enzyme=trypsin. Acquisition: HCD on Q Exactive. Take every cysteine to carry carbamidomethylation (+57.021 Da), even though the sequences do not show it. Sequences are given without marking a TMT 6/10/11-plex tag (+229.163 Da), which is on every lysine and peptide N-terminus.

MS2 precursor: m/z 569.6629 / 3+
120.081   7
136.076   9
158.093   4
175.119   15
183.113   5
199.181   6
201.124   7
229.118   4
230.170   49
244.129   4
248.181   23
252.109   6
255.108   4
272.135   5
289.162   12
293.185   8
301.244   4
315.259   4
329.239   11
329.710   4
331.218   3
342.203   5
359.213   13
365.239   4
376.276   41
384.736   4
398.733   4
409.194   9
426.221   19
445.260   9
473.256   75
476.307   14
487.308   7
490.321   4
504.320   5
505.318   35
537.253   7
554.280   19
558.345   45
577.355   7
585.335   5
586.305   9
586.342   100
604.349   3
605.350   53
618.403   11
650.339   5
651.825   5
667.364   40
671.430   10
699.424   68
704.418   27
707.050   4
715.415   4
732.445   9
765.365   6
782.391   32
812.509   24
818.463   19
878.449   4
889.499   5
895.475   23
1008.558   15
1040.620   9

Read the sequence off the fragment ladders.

Given a precursor m/z of 569.6629 and a charge of 3+, the neutral mass equals 1705.967 Da.

The y-ion series, read from the C-terminus, with a start of 19.018 (water plus a proton):
y1 175.119: +156.101 = R
y2 289.162: +114.043 = N
y3 426.221: +137.059 = H
y4 554.280: +128.059 = Q
y5 667.364: +113.084 = L/I
y6 782.391: +115.027 = D
y7 895.475: +113.084 = L/I
y8 1008.558: +113.083 = L/I
From the last y ion up to MH+: 698.42 = a gap of unknown composition

b ions, from the N-terminus, starting at a proton (1.007):
b1 359.213: +358.206 = E with the terminal +229.16
b2 473.256: +114.043 = N
b3 586.342: +113.086 = L/I
b4 699.424: +113.082 = L/I
b5 812.509: +113.085 = L/I
b7 1040.620: +228.111 = a gap that may be D + L/I, or E + V, or M + P (this step gives no order)

Match = ENLLLLDLQHNR, mass (calc.) = 1705.968 Da. The steps do not tell L from I, so the letters chosen there are not shown by the ladders.

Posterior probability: 99%
Fragment annotation:
* 586.342 = b3
* 473.256 = b2
* 699.424 = b4
* 230.170 = tag ion
* 558.345 = a3
* 667.364 = y5
* 782.391 = y6
* 812.509 = b5
* 895.475 = y7
* 426.221 = y3
* 554.280 = y4
* 175.119 = y1
* 1008.558 = y8
* 359.213 = b1
* 289.162 = y2
* 671.430 = a4
* 409.194 = y3-NH3
* 1040.620 = b7
* 445.260 = a2
* 201.124 = int. LD-CO
* 537.253 = y4-NH3
* 252.109 = int. HN
* 765.365 = y6-NH3
* 650.339 = y5-NH3
* 272.135 = y2-NH3
* 342.203 = int. LLD
* 878.449 = y7-NH3
* 158.093 = y1-NH3
* 229.118 = int. LD
* 331.218 = a1